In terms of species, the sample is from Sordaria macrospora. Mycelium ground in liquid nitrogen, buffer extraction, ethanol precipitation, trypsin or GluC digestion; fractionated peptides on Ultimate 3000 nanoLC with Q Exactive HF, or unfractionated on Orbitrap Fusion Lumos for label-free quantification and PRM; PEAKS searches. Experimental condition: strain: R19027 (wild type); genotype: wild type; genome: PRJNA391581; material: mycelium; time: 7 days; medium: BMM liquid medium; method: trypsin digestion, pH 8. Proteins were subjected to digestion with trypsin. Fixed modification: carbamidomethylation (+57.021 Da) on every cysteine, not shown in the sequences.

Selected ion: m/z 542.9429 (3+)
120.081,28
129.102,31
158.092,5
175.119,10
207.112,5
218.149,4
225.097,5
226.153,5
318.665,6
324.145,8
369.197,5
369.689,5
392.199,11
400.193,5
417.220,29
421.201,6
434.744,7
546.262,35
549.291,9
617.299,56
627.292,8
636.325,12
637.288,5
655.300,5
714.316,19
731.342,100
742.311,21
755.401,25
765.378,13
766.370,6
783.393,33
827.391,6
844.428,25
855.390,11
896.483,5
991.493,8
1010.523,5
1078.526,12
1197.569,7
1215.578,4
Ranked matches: {"KPWHSFINAENQR": "99%"}
PTMs: none | Calculated mass: 1625.8063 Da | Intensity explained: 83% | Bonds covered: 10 of 12 | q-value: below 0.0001 | Organism: Sordaria macrospora | Measured neutral mass: 1625.807 Da | Order not shown by the fragments: K1-P2, N11-Q12
Explained peaks: 175.119 [y1], 417.220 [y3], 546.262 [y4], 617.299 [y5], 731.342 [y6], 844.428 [y7], 991.493 [y8], 1078.526 [y9], 1215.578 [y10], 226.153 [b2], 549.291 [b4], 636.325 [b5], 318.665 [b5²⁺], 783.393 [b6], 392.199 [b6²⁺], 896.483 [b7], 1010.523 [b8], 158.092 [y1-NH3], 400.193 [y3-NH3], 714.316 [y6-NH3], 827.391 [y7-NH3], 1197.569 [y10-H2O], 765.378 [b6-H2O], 766.370 [b6-NH3], 755.401 [a6], 225.097 [int(HS)], 324.145 [int(WH)], 421.201 [int(PWH)], 655.300 [int(PWHSF)], 120.081 [imm F]